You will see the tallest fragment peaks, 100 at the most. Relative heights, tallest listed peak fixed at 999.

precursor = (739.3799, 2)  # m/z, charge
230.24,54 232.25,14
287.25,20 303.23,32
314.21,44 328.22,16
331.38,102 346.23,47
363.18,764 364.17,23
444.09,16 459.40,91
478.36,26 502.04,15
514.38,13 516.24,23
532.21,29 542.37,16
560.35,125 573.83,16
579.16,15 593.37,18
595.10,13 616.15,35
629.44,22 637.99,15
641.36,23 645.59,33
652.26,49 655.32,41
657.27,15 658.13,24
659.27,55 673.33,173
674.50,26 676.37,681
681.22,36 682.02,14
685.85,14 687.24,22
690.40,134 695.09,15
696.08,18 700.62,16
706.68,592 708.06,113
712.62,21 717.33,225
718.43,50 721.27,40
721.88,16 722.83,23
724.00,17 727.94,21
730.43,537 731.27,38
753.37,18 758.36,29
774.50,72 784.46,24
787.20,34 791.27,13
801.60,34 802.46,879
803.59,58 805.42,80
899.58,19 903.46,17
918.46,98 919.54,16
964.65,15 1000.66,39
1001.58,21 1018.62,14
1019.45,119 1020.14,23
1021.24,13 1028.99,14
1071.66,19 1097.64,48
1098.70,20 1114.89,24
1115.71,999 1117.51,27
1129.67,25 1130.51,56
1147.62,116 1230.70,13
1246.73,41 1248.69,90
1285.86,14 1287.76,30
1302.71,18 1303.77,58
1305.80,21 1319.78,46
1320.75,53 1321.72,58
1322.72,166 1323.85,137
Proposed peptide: (tmt)-TQTLEPTDMGR (confidence 99%)
Modified residues: a TMT 6/10/11-plex tag on the N-terminus
Precursor mass error: +0.5 ppm
Protein match: DExH-box ATP-dependent RNA helicase DExH14 (PAPYR_865, A0ABQ8UVX9)
Organism: Paratrimastix pyriformis
Order taken from the database: P6-T7
Explained peaks: 303.23: a(1) | 331.38: b(1) | 346.23: y(3)-NH3 | 363.18: y(3) | 364.17: y(3) M+1 | 459.40: b(2) | 478.36: y(4) | 560.35: b(3) | 645.59: a(4) | 655.32: b(4)-H2O | 659.27: y(6)-NH3 | 673.33: b(4) | 674.50: b(4) M+1 | 676.37: y(6) | 730.43: precursor-H2O++ | 774.50: a(5) | 784.46: b(5)-H2O | 802.46: b(5) | 803.59: b(5) M+1 | 805.42: y(7) | 918.46: y(8) | 919.54: y(8) M+1 | 1000.66: b(7) | 1019.45: y(9) | 1097.64: b(8)-H2O | 1115.71: b(8) | 1129.67: y(10)-H2O | 1130.51: y(10)-NH3 | 1147.62: y(10) | 1246.73: b(9) | 1303.77: b(10)

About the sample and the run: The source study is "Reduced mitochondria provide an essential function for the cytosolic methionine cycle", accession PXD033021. Sample source (organism): Paratrimastix pyriformis. Sample conditions: material: cells; tmt channels: differential centrifugation subcellular fractions (LOPIT). For digestion, trypsin was used. The peptide ions were fragmented by CID; the mass spectrometer was Orbitrap Fusion. The fragment scans are low resolution (about ±0.5 m/z).